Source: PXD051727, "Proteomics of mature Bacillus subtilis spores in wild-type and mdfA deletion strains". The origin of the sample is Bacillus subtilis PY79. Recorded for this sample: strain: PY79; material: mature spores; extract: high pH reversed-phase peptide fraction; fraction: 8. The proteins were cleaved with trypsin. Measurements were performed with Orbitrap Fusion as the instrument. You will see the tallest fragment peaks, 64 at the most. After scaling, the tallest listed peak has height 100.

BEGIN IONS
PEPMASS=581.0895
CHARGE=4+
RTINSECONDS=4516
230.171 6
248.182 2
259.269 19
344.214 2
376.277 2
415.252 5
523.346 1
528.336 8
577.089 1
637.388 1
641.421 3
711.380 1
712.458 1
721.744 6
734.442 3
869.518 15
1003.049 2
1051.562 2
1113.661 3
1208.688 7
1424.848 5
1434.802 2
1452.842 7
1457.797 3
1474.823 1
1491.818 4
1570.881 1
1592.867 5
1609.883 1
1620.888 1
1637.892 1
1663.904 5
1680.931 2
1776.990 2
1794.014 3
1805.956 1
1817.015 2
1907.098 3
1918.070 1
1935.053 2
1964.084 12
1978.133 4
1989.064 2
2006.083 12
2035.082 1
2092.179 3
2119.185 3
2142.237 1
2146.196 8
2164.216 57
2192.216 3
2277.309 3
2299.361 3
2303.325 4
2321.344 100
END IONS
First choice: (tmt)-NAIIATGSRPIELPNFK(tmt) + a sodium ion in place of a proton (+21.982 Da) (site open)
Confidence: strong, 90%
From protein: Dihydrolipoyl dehydrogenase (pdhD, P21880); Taxon: Bacillus subtilis; Precursor neutral mass: 2320.329 Da
Identified fragments:
mz,ion
376.277,y1
523.346,y2
637.388,y3
734.442,y4
1208.688,y8
1609.883,y12
1680.931,y13
1794.014,y14
1907.098,y15
1978.133,y16
344.214,b1
415.252,b2
528.336,b3
641.421,b4
712.458,b5
1113.661,b9
1474.823,b12
1434.802,y10-NH3
1491.818,y11-NH3
1592.867,y12-NH3
1663.904,y13-NH3
1776.990,y14-NH3
1457.797,b12-NH3
1570.881,b13-NH3
2321.344,prec
230.171,tag ion